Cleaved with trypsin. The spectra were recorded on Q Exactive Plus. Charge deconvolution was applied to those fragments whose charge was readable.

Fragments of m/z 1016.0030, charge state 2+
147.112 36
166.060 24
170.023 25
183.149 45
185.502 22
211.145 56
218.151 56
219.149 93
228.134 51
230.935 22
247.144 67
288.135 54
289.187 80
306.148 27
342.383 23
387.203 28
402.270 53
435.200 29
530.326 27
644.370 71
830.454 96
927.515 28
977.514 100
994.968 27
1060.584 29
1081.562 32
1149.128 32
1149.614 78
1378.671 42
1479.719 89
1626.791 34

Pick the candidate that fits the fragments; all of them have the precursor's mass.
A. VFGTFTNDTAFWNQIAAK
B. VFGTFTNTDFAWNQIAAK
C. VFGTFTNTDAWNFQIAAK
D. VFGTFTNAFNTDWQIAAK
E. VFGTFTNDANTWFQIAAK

A. The matched b and y ions number 13 for A, 11 for B, 10 for C, 9 for D and 10 for E.

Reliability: 99%
Peak assignments:
y8	977.514
y7	830.454
a2	219.149
y13	1479.719
y3	289.187
y10	1149.614
y6	644.370
b2	247.144
y2	218.151
y4	402.270
y12	1378.671
y1	147.112
y14	1626.791
b4-H2O	387.203
y5	530.326